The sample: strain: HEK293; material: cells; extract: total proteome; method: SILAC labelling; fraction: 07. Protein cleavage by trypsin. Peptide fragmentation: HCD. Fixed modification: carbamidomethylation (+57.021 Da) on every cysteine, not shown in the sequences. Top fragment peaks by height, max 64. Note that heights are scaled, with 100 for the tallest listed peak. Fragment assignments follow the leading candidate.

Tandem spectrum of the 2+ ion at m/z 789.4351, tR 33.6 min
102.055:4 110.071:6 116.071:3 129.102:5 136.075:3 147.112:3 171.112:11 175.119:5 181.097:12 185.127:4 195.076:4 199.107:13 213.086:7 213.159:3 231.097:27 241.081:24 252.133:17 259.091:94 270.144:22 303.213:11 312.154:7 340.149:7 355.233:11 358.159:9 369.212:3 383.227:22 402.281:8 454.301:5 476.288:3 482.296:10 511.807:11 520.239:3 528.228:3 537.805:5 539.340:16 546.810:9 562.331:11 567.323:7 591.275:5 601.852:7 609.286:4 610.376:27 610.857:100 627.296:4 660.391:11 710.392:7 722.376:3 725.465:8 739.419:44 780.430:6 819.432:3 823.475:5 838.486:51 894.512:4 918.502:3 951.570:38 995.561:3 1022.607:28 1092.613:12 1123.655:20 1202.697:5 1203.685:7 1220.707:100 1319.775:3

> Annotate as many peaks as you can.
[(147.112, "y1"), (303.213, "y2"), (402.281, "y3"), (539.340, "y4"), (610.376, "y5"), (739.419, "y6"), (838.486, "y7"), (951.570, "y8"), (476.288, "y8(2+)"), (1022.607, "y9"), (511.807, "y9(2+)"), (1123.655, "y10"), (562.331, "y10(2+)"), (1220.707, "y11"), (610.857, "y11(2+)"), (1319.775, "y12"), (660.391, "y12(2+)"), (259.091, "b2"), (358.159, "b3"), (627.296, "b6"), (129.102, "y1-H2O"), (1202.697, "y11-H2O"), (1203.685, "y11-NH3"), (601.852, "y11-H2O(2+)"), (241.081, "b2-H2O"), (340.149, "b3-H2O"), (609.286, "b6-H2O"), (722.376, "b7-H2O"), (102.055, "a1"), (231.097, "a2"), (780.430, "parent-H2O(2+)"), (171.112, "internal-PT-CO"), (181.097, "internal-PT-H2O"), (185.127, "internal-AL"), (199.107, "internal-PT"), (213.159, "internal-LV"), (252.133, "internal-PTA-H2O"), (270.144, "internal-PTA"), (369.212, "internal-VPTA"), (383.227, "internal-PTAL"), (482.296, "internal-PTALV"), (110.071, "immonium H")]

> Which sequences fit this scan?
EEVPTALVEAHVRK
Estimated probability: 99%

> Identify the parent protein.
SWI/SNF complex subunit SMARCC2 (SMARCC2, Q8TAQ2), residues 705 to 718.

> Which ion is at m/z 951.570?
m/z 951.570, ion y8, the last 8 residues (LVEAHVRK), charge 1+.

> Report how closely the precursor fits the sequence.
Taking 789.4359 as the calculated m/z, the error equals -1.1 ppm.

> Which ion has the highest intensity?
mz=610.857; ion=y11(2+); description=the last 11 residues (PTALVEAHVRK), charge 2+